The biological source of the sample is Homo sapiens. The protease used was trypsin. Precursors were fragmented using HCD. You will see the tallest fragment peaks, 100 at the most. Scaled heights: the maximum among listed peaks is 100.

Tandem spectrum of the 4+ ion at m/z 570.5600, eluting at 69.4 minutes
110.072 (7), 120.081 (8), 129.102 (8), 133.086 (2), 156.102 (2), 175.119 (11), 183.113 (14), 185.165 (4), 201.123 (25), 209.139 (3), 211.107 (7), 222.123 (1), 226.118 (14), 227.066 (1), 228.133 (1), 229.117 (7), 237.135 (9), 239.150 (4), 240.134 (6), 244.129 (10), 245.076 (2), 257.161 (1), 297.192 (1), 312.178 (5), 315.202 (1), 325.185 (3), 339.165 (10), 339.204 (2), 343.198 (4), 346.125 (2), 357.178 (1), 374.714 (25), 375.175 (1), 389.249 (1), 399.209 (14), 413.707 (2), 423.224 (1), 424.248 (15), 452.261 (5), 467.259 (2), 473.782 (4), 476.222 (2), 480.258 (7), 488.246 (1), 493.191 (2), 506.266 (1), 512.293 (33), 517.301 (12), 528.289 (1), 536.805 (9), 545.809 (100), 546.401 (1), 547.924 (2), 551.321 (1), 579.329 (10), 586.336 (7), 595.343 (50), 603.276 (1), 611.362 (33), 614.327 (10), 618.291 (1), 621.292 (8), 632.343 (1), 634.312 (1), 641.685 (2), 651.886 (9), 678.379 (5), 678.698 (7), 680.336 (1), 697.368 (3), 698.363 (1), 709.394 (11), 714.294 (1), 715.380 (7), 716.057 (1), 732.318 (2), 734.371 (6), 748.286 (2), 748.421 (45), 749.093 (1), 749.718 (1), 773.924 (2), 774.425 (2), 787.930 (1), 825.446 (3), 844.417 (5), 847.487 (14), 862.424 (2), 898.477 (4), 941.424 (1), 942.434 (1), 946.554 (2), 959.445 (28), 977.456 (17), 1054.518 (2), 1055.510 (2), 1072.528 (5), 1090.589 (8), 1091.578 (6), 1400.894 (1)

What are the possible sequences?
EVQKFTEDLVGSVVHVLSHR, probability 99%

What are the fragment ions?
immonium H at 110.072 | immonium F at 120.081 | y1 at 175.119 | a2 at 201.123 | internal-VH-CO at 209.139 | b2-H2O at 211.107 | internal-VGS-H2O at 226.118 | internal-ED-H2O at 227.066 | internal-VQ at 228.133 | b2 at 229.117 | internal-VH at 237.135 | internal-VGS at 244.129 | internal-ED at 245.076 | internal-QK at 257.161 | y2 at 312.178 | b3-H2O at 339.165 | internal-VGSV at 343.198 | internal-TED at 346.125 | b3 at 357.178 | y6++ at 374.714 | y3 at 399.209 | y7++ at 424.248 | b4-H2O at 467.259 | y8++ at 473.782 | internal-FTED at 493.191 | y4 at 512.293 | y9++ at 517.301 | y10-H2O++ at 536.805 | y10++ at 545.809 | y11-H2O++ at 586.336 | y11++ at 595.343 | y5 at 611.362 | b5-H2O at 614.327 | b5 at 632.343 | y17+++ at 641.685 | y12++ at 651.886 | y13++ at 709.394 | b6-H2O at 715.380 | y6 at 748.421 | y14++ at 773.924 | y14++ M+1 at 774.425 | b7-H2O at 844.417 | y7 at 847.487 | b7 at 862.424 | y8 at 946.554 | b8-H2O at 959.445 | b8 at 977.456 | b9-H2O at 1072.528

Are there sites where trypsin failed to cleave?
Yes, 1; the enzyme did not cut after K4.

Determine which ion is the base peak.
Identity of m/z 545.809: y10++ - the last 10 residues (GSVVHVLSHR), charge 2+.